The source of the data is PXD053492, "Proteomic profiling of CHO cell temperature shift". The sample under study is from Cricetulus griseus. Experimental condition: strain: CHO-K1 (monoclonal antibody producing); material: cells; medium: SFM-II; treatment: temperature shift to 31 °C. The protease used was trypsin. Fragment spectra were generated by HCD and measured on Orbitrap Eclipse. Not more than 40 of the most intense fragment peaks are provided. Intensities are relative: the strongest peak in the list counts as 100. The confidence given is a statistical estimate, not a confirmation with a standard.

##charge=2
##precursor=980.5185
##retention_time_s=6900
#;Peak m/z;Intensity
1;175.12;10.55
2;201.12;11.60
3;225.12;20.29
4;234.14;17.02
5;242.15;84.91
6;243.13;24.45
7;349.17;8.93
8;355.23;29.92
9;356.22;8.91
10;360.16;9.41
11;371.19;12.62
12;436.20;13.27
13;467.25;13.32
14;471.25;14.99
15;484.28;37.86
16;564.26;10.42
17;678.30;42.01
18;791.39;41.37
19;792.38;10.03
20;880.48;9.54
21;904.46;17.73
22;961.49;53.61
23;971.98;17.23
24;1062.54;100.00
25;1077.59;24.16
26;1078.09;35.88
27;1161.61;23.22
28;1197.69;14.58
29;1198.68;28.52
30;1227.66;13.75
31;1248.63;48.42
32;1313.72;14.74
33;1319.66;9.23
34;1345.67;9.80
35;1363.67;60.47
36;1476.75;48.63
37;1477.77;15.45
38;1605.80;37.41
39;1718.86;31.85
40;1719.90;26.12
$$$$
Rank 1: LQLELDSVTGLLNQSDSK (confidence 90%)
Monoisotopic mass: 1959.0161 Da; Error: +3.3 ppm; Bonds covered: 15 of 17; Residues whose order the peaks leave open: L1-Q2, S17-K18
Matched peaks: VT internal at 201.12, b2-NH3 at 225.12, y2 at 234.14, b2 at 242.15, LE internal at 243.13, y3 at 349.17, b3 at 355.23, QLE internal at 371.19, y4 at 436.20, b4-NH3 at 467.25, b4 at 484.28, y5 at 564.26, y6 at 678.30, y7 at 791.39, b8-H2O at 880.48, y8 at 904.46, y9 at 961.49, y10 at 1062.54, y11 at 1161.61, y12 at 1248.63, y13-H2O at 1345.67, y13 at 1363.67, y14 at 1476.75, y15 at 1605.80, y16 at 1718.86